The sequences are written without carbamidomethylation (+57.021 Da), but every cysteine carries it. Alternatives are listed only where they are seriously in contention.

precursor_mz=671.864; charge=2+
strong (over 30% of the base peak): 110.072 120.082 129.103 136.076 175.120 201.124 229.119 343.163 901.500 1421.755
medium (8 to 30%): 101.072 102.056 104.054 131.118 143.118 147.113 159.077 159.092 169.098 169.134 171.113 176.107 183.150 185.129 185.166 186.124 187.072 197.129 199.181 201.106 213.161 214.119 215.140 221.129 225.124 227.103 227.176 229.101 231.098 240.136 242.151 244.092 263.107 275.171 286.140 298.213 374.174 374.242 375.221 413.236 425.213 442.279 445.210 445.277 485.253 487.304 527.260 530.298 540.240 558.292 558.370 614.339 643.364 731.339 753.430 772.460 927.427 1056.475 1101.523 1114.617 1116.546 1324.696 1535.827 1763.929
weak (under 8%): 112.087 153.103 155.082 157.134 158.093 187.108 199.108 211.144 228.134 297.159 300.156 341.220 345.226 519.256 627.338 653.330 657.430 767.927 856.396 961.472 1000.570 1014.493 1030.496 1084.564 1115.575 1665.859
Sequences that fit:
1. VENVEDVLAVGAK	0.99
Modifications: none | Molecular formula: C58H99N15O21 | Intensity explained: 22% | Bonds covered: 10 of 12 | Source protein: Polyribonucleotide nucleotidyltransferase (pnp, A0ABY3YWZ8) | Species: Streptomyces rimosus | Residues the ladder does not order: V1-E2, G11-A12
Assigned peaks:
147.113	y(1)
275.171	y(3)
374.242	y(4)
445.277	y(5)
558.370	y(6)
657.430	y(7)
772.460	y(8)
901.500	y(9)
1000.570	y(10)
1114.617	y(11)
229.119	b(2)
343.163	b(3)
129.103	y(1)-H2O
201.124	a(2)
102.056	imm E

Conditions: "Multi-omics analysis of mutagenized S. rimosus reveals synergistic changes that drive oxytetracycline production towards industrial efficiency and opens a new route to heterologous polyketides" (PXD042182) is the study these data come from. Sample species: Streptomyces rimosus subsp. rimosus. Sample conditions: material: cells. Protein digestion was performed with trypsin. Tandem mass spectra were obtained on Q Exactive HF. Fragment m/z values are singly charged equivalents where a charge could be assigned, and as recorded otherwise.